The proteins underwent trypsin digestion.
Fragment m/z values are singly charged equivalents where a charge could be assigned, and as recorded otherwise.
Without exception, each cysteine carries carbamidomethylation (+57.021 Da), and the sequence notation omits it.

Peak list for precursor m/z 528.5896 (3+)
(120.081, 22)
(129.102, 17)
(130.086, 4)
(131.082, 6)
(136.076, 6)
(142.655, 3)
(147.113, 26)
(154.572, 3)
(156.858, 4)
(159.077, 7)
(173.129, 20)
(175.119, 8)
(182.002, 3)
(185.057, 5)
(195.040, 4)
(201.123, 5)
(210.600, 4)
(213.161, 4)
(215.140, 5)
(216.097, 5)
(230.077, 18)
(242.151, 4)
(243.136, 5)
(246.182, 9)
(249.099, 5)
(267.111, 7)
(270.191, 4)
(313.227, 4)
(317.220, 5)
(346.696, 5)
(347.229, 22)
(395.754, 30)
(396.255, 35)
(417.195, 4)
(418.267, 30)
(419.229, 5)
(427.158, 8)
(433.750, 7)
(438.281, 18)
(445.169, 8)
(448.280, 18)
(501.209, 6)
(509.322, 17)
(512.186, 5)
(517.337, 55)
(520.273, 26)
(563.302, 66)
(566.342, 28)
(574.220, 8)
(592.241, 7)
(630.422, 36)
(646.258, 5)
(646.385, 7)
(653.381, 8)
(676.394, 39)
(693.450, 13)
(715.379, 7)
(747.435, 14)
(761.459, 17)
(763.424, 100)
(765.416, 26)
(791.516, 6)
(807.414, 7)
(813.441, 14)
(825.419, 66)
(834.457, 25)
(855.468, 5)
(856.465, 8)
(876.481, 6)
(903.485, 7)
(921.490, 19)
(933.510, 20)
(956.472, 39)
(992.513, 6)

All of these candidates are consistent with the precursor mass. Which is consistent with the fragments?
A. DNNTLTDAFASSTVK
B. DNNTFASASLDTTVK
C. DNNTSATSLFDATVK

Choose B, DNNTFASASLDTTVK. A count of matched b and y ions gives 5 for A, 12 for B and 6 for C.

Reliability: confident, 99%
Identified fragments: 120.08 immonium F; 129.10 y1-H2O; 130.09 y1-NH3; 147.11 y1; 230.08 b2; 246.18 y2; 347.23 y3; 427.16 b4-H2O; 445.17 b4; 448.28 y4; 563.30 y5; 574.22 b5-H2O; 592.24 b5; 676.39 y6; 763.42 y7; 834.46 y8; 903.49 y9-H2O; 921.49 y9